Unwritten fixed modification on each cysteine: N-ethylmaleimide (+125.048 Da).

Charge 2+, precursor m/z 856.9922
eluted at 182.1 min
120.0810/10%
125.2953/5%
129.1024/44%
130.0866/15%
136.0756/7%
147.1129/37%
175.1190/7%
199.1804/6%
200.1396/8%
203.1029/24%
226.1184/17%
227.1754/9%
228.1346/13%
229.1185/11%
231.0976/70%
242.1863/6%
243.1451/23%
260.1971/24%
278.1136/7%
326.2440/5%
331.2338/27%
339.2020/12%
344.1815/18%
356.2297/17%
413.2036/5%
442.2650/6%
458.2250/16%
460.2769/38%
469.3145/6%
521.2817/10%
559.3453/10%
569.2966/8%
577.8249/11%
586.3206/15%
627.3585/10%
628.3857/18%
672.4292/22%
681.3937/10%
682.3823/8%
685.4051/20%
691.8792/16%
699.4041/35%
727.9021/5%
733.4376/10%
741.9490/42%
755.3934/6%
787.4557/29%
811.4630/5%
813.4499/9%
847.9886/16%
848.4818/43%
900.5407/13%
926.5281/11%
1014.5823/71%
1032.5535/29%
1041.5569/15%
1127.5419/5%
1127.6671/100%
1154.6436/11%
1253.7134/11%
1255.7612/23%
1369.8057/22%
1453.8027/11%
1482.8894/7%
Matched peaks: y1-18 129.1024, y1-17 130.0866, y1 147.1129, int(LN-28) 200.1396, a2 203.1029, int(LN) 228.1346, int(ID) 229.1185, b2 231.0976, y2-18 242.1863, int(NK) 243.1451, y2 260.1971, y3 331.2338, b3 344.1815, int(LNK) 356.2297, y4-18 442.2650, b4 458.2250, y4 460.2769, int(LNKL) 469.3145, b9^2+ 521.2817, y5 559.3453, b5-17 569.2966, b10^2+ 577.8249, b5 586.3206, b11^2+ 627.3585, y11^2+ 628.3857, y6 672.4292, b6-18 681.3937, b6-17 682.3823, y12^2+ 685.4051, b12^2+ 691.8792, b6 699.4041, y13-17^2+ 733.4376, y13^2+ 741.9490, y7 787.4557, b7 813.4499, precursor-18^2+ 847.9886, precursor-17^2+ 848.4818, y8 900.5407, b8 926.5281, y9 1014.5823, b9 1041.5569, y10 1127.6671, b10 1154.6436, b11 1253.7134, y11 1255.7612, y12 1369.8057, b13 1453.8027, y13 1482.8894
Proposed sequence: TELNKLNIDLVEALK
Assignment confidence: 99%
PTMs: none
Formula: C76H133N19O25
Error: -1.3 ppm
Intensity explained: 88%
Bond coverage: 13 of 14
Protein match: Pyridoxal-dependent decarboxylase domain-containing protein 1 (Dmel\CG1486, Q9VRG8)
Observed mass: 1711.970 Da
Residues whose order the peaks leave open: T1-E2

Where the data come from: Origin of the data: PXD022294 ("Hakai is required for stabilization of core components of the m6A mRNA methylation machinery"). Taxon: Drosophila melanogaster. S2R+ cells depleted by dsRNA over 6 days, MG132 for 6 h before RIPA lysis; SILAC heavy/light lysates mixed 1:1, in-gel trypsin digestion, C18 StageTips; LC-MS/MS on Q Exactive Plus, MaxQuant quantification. Enzymatic digestion was performed using trypsin. The fragmentation method was HCD, and the measurements were made on Q Exactive Plus.